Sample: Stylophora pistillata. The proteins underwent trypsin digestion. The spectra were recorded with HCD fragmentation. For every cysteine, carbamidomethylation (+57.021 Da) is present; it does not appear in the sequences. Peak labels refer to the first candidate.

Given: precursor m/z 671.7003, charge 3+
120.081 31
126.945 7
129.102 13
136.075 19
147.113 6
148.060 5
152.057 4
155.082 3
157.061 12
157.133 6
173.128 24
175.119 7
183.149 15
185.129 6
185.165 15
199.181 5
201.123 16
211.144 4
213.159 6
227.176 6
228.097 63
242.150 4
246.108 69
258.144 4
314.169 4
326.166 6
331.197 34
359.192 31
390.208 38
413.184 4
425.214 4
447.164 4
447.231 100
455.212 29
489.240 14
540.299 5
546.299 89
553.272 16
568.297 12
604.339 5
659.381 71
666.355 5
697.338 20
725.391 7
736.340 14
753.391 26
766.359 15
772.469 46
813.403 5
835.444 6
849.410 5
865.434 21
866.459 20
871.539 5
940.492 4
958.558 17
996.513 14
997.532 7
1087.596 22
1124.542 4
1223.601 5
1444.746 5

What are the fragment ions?
y1 = 175.12, y4 = 390.21, y5 = 447.23, y6 = 546.30, y7 = 659.38, y8 = 772.47, y9 = 871.54, y10 = 958.56, y11 = 1087.60, y14 = 1444.75, b3 = 246.11, b4 = 359.19, b8 = 813.40, b2-H2O = 157.06, b3-H2O = 228.10, b7-H2O = 666.36, b11-H2O = 1124.54, b12-H2O = 1223.60, a4 = 331.20, int(AI-CO) = 157.13, int(IP-CO) = 183.15, int(AI) = 185.13, int(VI-CO) = 185.17, int(IL-CO) = 199.18, int(IP) = 211.14, int(VI) = 213.16, int(IL) = 227.18, int(PLDE) = 455.21, int(PLDEI) = 568.30, int(PLDEIE) = 697.34

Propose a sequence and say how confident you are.
SSAIPLDEIESVILVGGGTR [secure, 99%]

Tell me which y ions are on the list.
y1, y4, y5, y6, y7, y8, y9, y10, y11 and y14.